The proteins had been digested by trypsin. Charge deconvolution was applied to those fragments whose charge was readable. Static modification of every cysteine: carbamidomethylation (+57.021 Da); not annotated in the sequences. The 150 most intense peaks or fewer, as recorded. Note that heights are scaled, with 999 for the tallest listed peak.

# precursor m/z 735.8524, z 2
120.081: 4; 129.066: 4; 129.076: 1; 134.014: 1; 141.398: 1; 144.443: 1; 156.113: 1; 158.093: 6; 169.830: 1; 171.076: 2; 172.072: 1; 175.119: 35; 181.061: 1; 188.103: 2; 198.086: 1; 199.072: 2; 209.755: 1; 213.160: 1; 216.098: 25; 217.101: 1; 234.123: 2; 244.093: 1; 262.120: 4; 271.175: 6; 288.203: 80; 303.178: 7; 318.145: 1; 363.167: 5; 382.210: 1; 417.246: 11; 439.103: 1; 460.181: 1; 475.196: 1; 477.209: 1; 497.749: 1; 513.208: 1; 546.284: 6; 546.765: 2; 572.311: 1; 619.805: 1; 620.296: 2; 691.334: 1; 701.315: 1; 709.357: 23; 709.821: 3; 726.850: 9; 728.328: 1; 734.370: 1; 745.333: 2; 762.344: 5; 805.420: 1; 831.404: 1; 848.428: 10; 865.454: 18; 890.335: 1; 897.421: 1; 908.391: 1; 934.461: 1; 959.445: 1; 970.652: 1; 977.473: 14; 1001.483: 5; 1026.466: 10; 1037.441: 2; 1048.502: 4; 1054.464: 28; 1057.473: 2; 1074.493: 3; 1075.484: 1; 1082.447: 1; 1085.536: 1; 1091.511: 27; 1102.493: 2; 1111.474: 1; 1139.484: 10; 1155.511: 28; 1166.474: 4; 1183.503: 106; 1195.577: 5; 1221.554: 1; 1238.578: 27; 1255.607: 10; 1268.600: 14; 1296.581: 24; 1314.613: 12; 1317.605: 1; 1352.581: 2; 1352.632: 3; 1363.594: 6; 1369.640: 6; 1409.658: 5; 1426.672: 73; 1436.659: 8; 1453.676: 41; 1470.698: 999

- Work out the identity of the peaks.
  120.081: imm F, 158.093: y1-NH3+, 175.119: y1+, 188.103: a2+, 198.086: b2-H2O+, 199.072: b2-NH3+, 216.098: b2+, 217.101: b2+ iso1, 271.175: y2-NH3+, 288.203: y2+, 363.167: b3+, 417.246: y3+, 460.181: b4-NH3+, 477.209: b4+, 497.749: y7++, 546.284: y4+, 709.357: y5+, 726.850: p-H2O++, 745.333: b6-NH3+, 848.428: y6-NH3+, 865.454: y6+, 908.391: b7-NH3+, 977.473: y7-NH3+, 1026.466: a8+, 1037.441: b8-NH3+, 1054.464: b8+, 1091.511: y8-NH3+, 1155.511: a9+, 1166.474: b9-NH3+, 1183.503: b9+, 1238.578: y9-NH3+, 1255.607: y9+, 1268.600: a10+, 1296.581: b10+, 1352.632: y10-NH3+, 1369.640: y10+, 1470.698: p+

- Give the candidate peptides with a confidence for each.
  TNFNERYEELR
Match probability: 99%
Other candidates: n/a

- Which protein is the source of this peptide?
  60S ribosomal protein L7a (LOC118262928, A0A2H1WFE5, Spodoptera frugiperda), residues 226 to 236 (other genes whose proteins hold it: 1).